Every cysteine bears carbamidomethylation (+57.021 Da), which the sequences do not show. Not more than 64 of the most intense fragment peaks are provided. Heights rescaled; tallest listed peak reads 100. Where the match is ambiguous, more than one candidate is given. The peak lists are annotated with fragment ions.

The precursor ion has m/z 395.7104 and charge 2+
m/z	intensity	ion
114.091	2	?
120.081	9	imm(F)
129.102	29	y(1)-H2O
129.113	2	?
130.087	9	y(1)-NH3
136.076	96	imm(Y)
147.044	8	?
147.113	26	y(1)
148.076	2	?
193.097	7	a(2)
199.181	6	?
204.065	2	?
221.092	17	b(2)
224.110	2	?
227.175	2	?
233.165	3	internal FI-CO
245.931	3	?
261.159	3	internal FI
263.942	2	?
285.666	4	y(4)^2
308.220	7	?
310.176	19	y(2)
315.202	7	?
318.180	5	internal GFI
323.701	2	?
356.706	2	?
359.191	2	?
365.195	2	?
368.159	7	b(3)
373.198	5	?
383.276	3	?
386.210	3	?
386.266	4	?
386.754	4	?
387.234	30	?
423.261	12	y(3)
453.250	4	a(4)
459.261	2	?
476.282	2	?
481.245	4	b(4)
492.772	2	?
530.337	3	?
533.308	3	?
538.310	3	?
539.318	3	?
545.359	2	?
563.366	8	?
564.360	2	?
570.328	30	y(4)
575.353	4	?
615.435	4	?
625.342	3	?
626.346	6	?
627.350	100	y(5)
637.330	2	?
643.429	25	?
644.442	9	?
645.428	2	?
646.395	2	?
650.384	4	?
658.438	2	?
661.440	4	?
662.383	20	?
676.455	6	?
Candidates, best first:
- YGFIYK - probable, 95%
Chemical formula: C41H55N7O9
Mass error: +0.2 ppm
Intensity explained: 63%
Neutral mass: 789.406 Da

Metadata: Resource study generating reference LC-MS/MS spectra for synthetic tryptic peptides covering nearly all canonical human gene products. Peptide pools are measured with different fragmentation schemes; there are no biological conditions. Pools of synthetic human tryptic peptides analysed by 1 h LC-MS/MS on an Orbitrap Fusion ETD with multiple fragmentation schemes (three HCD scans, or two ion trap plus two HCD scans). The peptide ions were fragmented by HCD. The peptides are synthetic standards.